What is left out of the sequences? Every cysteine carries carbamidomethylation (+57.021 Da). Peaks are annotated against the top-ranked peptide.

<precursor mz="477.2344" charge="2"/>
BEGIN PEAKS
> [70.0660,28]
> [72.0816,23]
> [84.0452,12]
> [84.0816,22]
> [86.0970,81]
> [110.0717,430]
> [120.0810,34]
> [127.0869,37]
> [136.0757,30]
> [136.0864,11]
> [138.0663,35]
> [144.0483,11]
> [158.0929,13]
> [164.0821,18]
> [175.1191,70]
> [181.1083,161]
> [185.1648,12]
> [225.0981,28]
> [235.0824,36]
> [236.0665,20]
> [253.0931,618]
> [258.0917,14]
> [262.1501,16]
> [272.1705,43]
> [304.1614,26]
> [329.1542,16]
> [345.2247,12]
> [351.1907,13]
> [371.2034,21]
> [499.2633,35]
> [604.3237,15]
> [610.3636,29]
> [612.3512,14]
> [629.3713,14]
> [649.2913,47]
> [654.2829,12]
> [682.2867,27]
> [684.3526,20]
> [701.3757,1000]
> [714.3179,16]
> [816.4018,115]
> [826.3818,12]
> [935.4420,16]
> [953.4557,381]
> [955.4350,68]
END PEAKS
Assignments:
y1 +R 175.1191
y3 +GI 345.2247
y5 +CV 604.3237
y6 +P 701.3757
y6++ 351.1907
y7 +D 816.4018
b2 +HD 253.0931
y1-NH3 158.0929
y6-NH3 684.3526
b2-H2O 235.0824
a2 225.0981
precursor 953.4557
PC internal 258.0917
immonium P 70.0660
immonium V 72.0816
immonium L/I 86.0970
immonium H 110.0717
Ranked matches:
1) HDPCVGIR	0.99
Modifications: only the fixed ones; Molecular formula: C39H64N14O12S; Share of listed intensity explained: 78%; Cleavages seen: 5 of 7; Observed mass: 952.454 Da; Stretches of unproven order: C4-V5, G6-I7

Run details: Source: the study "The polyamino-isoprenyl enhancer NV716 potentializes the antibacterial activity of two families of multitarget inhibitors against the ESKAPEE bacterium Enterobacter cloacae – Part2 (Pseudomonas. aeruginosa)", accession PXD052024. The analysed material came from Pseudomonas aeruginosa BWHPSA046. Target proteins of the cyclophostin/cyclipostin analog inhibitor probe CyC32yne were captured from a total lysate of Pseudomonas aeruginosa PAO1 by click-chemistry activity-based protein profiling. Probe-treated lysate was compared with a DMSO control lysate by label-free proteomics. Experimental condition: strain: PAO1; material: total cell lysate; extract: streptavidin enrichment of desthiobiotin-clicked proteins. The peptides result from digestion with trypsin. Mass spectrometer: Q Exactive Plus. Note that fragments of known charge are reported as if singly charged.